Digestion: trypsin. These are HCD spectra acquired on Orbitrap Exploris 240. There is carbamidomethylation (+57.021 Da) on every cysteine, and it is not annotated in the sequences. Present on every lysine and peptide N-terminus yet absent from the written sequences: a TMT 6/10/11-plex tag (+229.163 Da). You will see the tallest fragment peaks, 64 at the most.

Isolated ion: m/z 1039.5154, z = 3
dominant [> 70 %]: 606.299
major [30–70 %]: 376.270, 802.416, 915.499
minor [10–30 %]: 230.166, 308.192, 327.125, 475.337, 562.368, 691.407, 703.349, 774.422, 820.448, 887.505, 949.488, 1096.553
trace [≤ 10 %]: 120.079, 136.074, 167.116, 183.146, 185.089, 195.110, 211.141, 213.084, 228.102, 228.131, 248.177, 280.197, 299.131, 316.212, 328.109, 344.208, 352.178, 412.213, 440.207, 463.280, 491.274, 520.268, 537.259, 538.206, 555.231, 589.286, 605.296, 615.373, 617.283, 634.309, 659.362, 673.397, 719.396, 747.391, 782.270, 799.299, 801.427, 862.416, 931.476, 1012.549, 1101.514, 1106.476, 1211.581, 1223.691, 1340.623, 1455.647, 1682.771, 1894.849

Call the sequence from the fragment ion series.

The precursor sits at m/z 1039.5154 with charge 3+, so the neutral mass is 3115.524 Da.

The y ladder begins at 19.018 (water plus a proton) and is read from the C-terminus:
y1 376.270: +357.252 = K(+229.16)
y2 475.337: +99.067 = V
y3 562.368: +87.031 = S
y4 691.407: +129.039 = E
y5 820.448: +129.041 = E
y6 949.488: +129.040 = E
y7 1096.553: +147.065 = F
y8 1211.581: +115.028 = D
y9 1340.623: +129.042 = E
y10 1455.647: +115.024 = D
y12 1682.771: +227.124 = a gap that may be A + R, or L/I + N, or Q + V (this step gives no order)
y14 1894.849: +212.078 = a gap that may be D + P (this step gives no order)
Step from the last y ion to MH+: 1221.68 = a stretch of undetermined residues

b series, read from the N-terminus, beginning at a proton (1.007):
b1 344.208: +343.201 = N with the terminal +229.16
b2 491.274: +147.066 = F
b3 606.299: +115.025 = D
b4 703.349: +97.050 = P
b5 802.416: +99.067 = V
b6 915.499: +113.083 = L/I
b7 1012.549: +97.050 = P

Across the two ladders, b 1012.549 to the complement of y 1894.849: 210.14 = a gap that may be L/I + P (this step gives no order)

These singly charged ions give only part of the sequence: NFDPVLP<gap 210.14><gap 212.078><gap 227.124>DEDFEEESVK. L is written for L/I.

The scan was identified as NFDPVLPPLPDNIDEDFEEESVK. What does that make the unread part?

PL accounts for the 210.14 gap (calc. 210.137).
PD accounts for the 212.078 gap (calc. 212.080).
NI accounts for the 227.124 gap (calc. 227.127).
Whole peptide: calculated 3115.564 Da, measured 3115.524.

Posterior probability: 99%
Ions assigned:
* 120.079 = imm(F)
* 167.116 = int. PP-CO
* 183.146 = int. LP-CO
* 185.089 = int. DP-CO
* 195.110 = int. PP
* 211.141 = int. LP
* 213.084 = int. DP
* 228.131 = int. NI
* 230.166 = tag ion
* 308.192 = int. LPP
* 316.212 = a1
* 327.125 = int. PDN
* 344.208 = b1
* 376.270 = y1
* 440.207 = int. LPDN
* 463.280 = a2
* 475.337 = y2
* 491.274 = b2
* 520.268 = int. PPLPD
* 537.259 = int. PLPDN
* 555.231 = int. PDNID
* 562.368 = y3
* 606.299 = b3
* 634.309 = int. PPLPDN
* 673.397 = y4-H2O
* 691.407 = y4
* 703.349 = b4
* 774.422 = a5
* 802.416 = b5
* 820.448 = y5
* 887.505 = a6
* 915.499 = b6
* 931.476 = y6-H2O
* 949.488 = y6
* 1012.549 = b7
* 1096.553 = y7
* 1101.514 = y17^2+
* 1211.581 = y8
* 1340.623 = y9
* 1455.647 = y10
* 1682.771 = y12
* 1894.849 = y14